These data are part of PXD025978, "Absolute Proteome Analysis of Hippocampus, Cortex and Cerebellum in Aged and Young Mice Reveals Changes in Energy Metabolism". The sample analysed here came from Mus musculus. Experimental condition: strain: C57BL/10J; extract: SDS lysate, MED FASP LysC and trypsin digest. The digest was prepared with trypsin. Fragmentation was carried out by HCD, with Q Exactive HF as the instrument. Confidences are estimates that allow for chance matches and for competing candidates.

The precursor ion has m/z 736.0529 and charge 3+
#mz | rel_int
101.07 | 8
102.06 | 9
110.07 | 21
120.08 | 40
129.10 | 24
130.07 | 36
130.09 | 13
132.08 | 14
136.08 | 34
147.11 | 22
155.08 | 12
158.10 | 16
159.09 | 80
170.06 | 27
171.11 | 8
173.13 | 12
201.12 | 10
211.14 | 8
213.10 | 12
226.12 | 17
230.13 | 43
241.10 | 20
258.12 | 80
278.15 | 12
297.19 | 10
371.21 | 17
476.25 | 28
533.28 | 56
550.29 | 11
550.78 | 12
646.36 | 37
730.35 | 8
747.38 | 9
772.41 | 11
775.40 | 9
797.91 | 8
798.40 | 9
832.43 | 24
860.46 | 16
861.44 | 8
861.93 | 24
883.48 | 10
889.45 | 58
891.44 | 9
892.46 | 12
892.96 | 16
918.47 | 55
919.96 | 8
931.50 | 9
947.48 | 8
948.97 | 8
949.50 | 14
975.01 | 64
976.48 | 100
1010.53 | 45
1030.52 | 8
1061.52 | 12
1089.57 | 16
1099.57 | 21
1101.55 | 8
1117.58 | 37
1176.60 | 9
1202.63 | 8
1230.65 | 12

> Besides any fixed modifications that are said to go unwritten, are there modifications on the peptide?
No.

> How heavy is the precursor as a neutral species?
The neutral mass is 2205.137 Da, from (m/z − 1.00728) × 3.

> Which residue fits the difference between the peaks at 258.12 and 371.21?
The peaks are 113.09 apart, matching leucine or isoleucine (L/I) with residue mass 113.08.

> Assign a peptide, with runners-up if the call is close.
WAILQRDFSISGGELGPTMK - 99%

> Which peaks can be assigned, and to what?
976.48: y10; 258.12: b2; 159.09: Imm-W; 975.01: y18 2+; 889.45: y9; 533.28: y5; 918.47: y17 2+; 1010.53: y19 2+; 230.13: a2; 120.08: Imm-F; 1117.58: b9; 646.36: y6; 476.25: y4; 832.43: y8; 129.10: y1-H2O; 861.93: y16 2+; 147.11: y1; 1099.57: b9-H2O; 371.21: b3; 1089.57: y11; 130.09: y1-NH3; 155.08: int GP; 173.13: int SI-CO; 278.15: y2; 550.78: b9-NH3 2+; 1230.65: b10; 550.29: b9-H2O 2+; 201.12: int SI; 883.48: b7; 1176.60: y12; 775.40: y7; 102.06: Imm-E; 101.07: Imm-Q; 797.91: y15 2+; 1030.52: b19 2+

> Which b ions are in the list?
b2, b3, b7, b9, b10 and b19.

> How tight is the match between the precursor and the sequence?
The m/z calculates to 736.0490, so the error is +5.3 ppm.

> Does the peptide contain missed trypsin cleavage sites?
1, namely after R6.